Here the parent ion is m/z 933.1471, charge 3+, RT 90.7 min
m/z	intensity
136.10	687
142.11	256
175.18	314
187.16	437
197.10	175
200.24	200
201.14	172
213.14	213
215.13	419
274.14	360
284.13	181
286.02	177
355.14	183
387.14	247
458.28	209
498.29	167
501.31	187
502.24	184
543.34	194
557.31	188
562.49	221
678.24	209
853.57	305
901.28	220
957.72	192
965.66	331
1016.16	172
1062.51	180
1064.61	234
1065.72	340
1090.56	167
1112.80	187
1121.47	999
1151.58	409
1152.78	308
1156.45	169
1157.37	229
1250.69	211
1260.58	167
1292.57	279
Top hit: LTGDVAPDVWEVAGHVSPNPGGVGPLTR
ID confidence: probable
PTMs: none
Elemental formula: C124H193N35O39
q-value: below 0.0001
Protein match: Bifunctional protein FolD (folD, A0QSY5)
Residues the ladder does not order: L1-T2, G3-D4, V5-A6, P7-V9, W10-H15, P18-N19, P20-V23, G24-T27
Fragment assignments:
1121.47  y22^2
187.16  a2
215.13  b2
1151.58  y12
965.66  y19^2
175.18  y1
853.57  y9
1292.57  y26^2
387.14  b4
1064.61  y11
1250.69  y13
458.28  a5
543.34  y5
557.31  b6
197.10  b2-H2O
1156.45  y23^2 or b24^2

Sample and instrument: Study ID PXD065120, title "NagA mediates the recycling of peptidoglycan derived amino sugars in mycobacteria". The origin of the sample is Mycolicibacterium smegmatis. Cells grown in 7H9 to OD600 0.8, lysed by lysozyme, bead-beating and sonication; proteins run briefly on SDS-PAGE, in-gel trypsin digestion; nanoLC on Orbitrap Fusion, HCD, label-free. Sample conditions: material: whole cells; medium: Middlebrook 7H9; time: mid-exponential phase (OD600 0.8); genotype: nagA deletion mutant. Proteins were proteolysed with trypsin. The experiment used Orbitrap Fusion as its mass spectrometer. Fragment m/z values are accurate only to about 0.5.